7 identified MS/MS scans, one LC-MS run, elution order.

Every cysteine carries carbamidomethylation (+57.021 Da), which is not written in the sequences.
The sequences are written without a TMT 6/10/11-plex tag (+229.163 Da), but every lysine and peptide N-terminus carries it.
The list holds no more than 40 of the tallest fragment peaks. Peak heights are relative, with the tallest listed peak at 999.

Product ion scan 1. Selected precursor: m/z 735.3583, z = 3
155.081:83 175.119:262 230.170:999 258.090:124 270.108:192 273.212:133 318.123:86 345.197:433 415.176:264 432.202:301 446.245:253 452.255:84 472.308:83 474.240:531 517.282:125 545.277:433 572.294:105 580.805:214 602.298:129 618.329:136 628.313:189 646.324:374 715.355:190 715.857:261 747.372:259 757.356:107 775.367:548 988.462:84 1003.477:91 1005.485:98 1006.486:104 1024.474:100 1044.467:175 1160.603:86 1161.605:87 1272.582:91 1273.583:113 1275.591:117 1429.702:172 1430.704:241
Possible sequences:
1. DEATEPGDQENKPCR - 0.99
Chemical formula: C84[13C]8H148N24[15N]2O34S | Calculated monoisotopic mass: 2203.0581 Da | Protein's organism: Homo sapiens
Marked peaks: 175.12 is y1; 432.20 is y3; 452.26 is y5²⁺; 1160.60 is y7; 580.81 is y7²⁺; 1429.70 is y10; 715.36 is y10²⁺; 345.20 is b1; 474.24 is b2; 545.28 is b3; 646.32 is b4; 775.37 is b5; 1044.47 is b8; 318.12 is y2-NH3; 415.18 is y3-NH3; 572.29 is y7-NH3²⁺; 628.31 is b4-H2O; 757.36 is b5-H2O; 446.25 is a2; 517.28 is a3; 618.33 is a4; 747.37 is a5; 155.08 is int. PG; 258.09 is int. PC; 270.11 is int. PGD; 472.31 is int. NK; 230.17 is intact tag; 715.86 is y10²⁺ iso1; 1161.61 is y7 iso1; 1430.70 is y10 iso1

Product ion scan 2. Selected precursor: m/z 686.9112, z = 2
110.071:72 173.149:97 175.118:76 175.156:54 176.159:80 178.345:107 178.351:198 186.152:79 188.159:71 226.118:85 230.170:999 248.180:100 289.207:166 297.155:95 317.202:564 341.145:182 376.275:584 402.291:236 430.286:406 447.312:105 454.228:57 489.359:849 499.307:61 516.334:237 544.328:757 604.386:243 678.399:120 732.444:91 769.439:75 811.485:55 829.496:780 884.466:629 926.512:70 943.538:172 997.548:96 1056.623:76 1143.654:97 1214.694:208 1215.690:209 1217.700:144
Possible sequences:
1. SLNPQDIK - 0.99
Chemical formula: C55[13C]8H107N13[15N]2O18 | Calculated monoisotopic mass: 1371.8128 Da
Marked peaks: 376.28 is y1; 489.36 is y2; 604.39 is y3; 732.44 is y4; 829.50 is y5; 943.54 is y6; 1056.62 is y7; 317.20 is b1; 430.29 is b2; 544.33 is b3; 769.44 is b5; 884.47 is b6; 997.55 is b7; 811.49 is y5-H2O; 926.51 is y6-NH3; 289.21 is a1; 402.29 is a2; 516.33 is a3; 678.40 is precursor-NH3²⁺; 226.12 is int. PQ; 341.15 is int. PQD; 454.23 is int. PQDI; 230.17 is intact tag

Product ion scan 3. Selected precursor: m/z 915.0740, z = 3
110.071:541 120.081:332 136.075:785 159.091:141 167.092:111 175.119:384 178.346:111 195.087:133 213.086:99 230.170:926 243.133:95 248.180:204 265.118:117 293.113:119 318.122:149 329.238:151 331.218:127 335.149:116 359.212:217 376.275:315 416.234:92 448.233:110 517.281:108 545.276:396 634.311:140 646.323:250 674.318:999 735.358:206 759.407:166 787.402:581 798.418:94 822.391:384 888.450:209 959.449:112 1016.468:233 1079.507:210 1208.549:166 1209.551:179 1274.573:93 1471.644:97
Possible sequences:
1. EGEELEYEFDEQGHSTWLCR - 0.99
Chemical formula: C116[13C]4H172N29[15N]O42S | Calculated monoisotopic mass: 2742.2071 Da
Marked peaks: 175.12 is y1; 335.15 is y2; 448.23 is y3; 634.31 is y4; 735.36 is y5; 822.39 is y6; 959.45 is y7; 1016.47 is y8; 359.21 is b1; 416.23 is b2; 545.28 is b3; 674.32 is b4; 787.40 is b5; 1079.51 is b7; 1208.55 is b8; 318.12 is y2-NH3; 331.22 is a1; 517.28 is a3; 646.32 is a4; 759.41 is a5; 167.09 is int. GH-CO; 195.09 is int. GH; 243.13 is int. EL; 265.12 is int. EY-CO; 293.11 is int. EY; 110.07 is Imm-H; 120.08 is Imm-F; 136.08 is Imm-Y; 159.09 is Imm-W; 230.17 is intact tag; 1209.55 is b8 iso1

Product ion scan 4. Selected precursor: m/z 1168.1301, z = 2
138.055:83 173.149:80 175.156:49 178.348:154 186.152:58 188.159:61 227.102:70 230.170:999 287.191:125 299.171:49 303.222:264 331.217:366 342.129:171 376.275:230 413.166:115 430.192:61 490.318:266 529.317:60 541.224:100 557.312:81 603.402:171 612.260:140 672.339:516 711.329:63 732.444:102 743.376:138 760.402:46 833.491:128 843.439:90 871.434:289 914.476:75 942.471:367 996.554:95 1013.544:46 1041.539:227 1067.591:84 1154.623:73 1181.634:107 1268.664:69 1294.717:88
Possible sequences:
1. TPEDAQAVINAYTEINK - 0.99
Chemical formula: C97[13C]8H169N23[15N]2O34 | Calculated monoisotopic mass: 2334.2473 Da | Protein's organism: Homo sapiens
Marked peaks: 376.28 is y1; 490.32 is y2; 603.40 is y3; 732.44 is y4; 833.49 is y5; 996.55 is y6; 1067.59 is y7; 1181.63 is y8; 1294.72 is y9; 331.22 is b1; 557.31 is b3; 672.34 is b4; 743.38 is b5; 871.43 is b6; 942.47 is b7; 1041.54 is b8; 1154.62 is b9; 1268.66 is b10; 303.22 is a1; 529.32 is a3; 843.44 is a6; 914.48 is a7; 1013.54 is a8; 227.10 is int. PE; 299.17 is int. QAV; 342.13 is int. PED; 413.17 is int. PEDA; 541.22 is int. PEDAQ; 612.26 is int. PEDAQA; 230.17 is intact tag

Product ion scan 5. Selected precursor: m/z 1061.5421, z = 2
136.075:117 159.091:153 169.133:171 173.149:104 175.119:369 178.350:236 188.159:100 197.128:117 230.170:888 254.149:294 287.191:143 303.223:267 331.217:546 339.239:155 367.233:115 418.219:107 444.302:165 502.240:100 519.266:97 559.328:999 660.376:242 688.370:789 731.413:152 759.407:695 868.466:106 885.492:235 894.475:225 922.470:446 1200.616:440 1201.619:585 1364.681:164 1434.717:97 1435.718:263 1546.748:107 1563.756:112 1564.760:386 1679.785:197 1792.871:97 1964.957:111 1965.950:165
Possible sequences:
1. TIDEAYPSMPVGITGWR - 0.99
Chemical formula: C93[13C]4H149N22[15N]O28S | Calculated monoisotopic mass: 2121.0768 Da | Protein's organism: Homo sapiens
Marked peaks: 175.12 is y1; 418.22 is y3; 519.27 is y4; 885.49 is y8; 1200.62 is y11; 1434.72 is y13; 1563.76 is y14; 331.22 is b1; 444.30 is b2; 559.33 is b3; 688.37 is b4; 759.41 is b5; 922.47 is b6; 502.24 is y4-NH3; 868.47 is y8-NH3; 303.22 is a1; 660.38 is a4; 731.41 is a5; 894.48 is a6; 169.13 is int. PV-CO; 197.13 is int. PV; 254.15 is int. PVG; 367.23 is int. PVGI; 136.08 is Imm-Y; 159.09 is Imm-W; 230.17 is intact tag; 1201.62 is y11 iso1

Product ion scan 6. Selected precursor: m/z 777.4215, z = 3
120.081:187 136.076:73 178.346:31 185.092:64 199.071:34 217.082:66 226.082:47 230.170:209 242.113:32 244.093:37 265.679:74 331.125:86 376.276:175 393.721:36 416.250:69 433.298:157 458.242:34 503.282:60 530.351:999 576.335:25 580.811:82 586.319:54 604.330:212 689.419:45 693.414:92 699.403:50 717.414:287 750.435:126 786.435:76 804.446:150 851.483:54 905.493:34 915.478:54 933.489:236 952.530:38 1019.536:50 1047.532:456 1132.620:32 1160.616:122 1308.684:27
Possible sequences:
1. WSTISENLFATTGYPGK - 0.90
Chemical formula: C102[13C]8H166N22[15N]2O31 | Calculated monoisotopic mass: 2329.2360 Da | Protein's organism: Homo sapiens
Marked peaks: 376.28 is y1; 433.30 is y2; 530.35 is y3; 265.68 is y3²⁺; 693.41 is y4; 750.44 is y5; 851.48 is y6; 952.53 is y7; 416.25 is b1; 503.28 is b2; 604.33 is b3; 717.41 is b4; 804.45 is b5; 933.49 is b6; 1047.53 is b7; 1160.62 is b8; 586.32 is b3-H2O; 699.40 is b4-H2O; 786.44 is b5-H2O; 915.48 is b6-H2O; 576.34 is a3; 689.42 is a4; 905.49 is a6; 1019.54 is a7; 1132.62 is a8; 199.07 is int. SE-H2O; 217.08 is int. SE; 226.08 is int. EN-H2O; 244.09 is int. EN; 331.13 is int. SEN; 120.08 is Imm-F; 136.08 is Imm-Y; 230.17 is intact tag

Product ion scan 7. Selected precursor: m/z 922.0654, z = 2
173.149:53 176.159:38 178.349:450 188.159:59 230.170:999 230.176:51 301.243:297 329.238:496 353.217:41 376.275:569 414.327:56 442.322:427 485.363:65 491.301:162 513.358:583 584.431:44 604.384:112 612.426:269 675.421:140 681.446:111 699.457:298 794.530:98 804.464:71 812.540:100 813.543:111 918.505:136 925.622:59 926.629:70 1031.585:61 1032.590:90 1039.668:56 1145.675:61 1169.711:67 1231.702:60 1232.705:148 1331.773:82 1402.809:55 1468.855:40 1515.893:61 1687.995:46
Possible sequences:
1. VLAVSLINEALDK - 0.99
Chemical formula: C78[13C]8H149N17[15N]2O24 | Calculated monoisotopic mass: 1842.1232 Da | Protein's organism: Homo sapiens
Marked peaks: 376.28 is y1; 491.30 is y2; 604.38 is y3; 675.42 is y4; 804.46 is y5; 918.51 is y6; 1031.59 is y7; 1231.70 is y9; 329.24 is b1; 442.32 is b2; 513.36 is b3; 612.43 is b4; 699.46 is b5; 812.54 is b6; 925.62 is b7; 1039.67 is b8; 681.45 is b5-H2O; 794.53 is b6-H2O; 301.24 is a1; 414.33 is a2; 485.36 is a3; 584.43 is a4; 230.17 is intact tag

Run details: Species listed for the study: Homo sapiens and Mus musculus. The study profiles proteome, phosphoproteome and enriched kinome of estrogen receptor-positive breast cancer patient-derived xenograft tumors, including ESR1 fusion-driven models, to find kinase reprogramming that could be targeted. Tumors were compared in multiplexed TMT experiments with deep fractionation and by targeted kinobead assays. Conditions of this sample: material: patient-derived xenograft tumor; clinical group: ER-positive breast cancer; fraction: 04. Digested with trypsin. Setup: LTQ Orbitrap, HCD.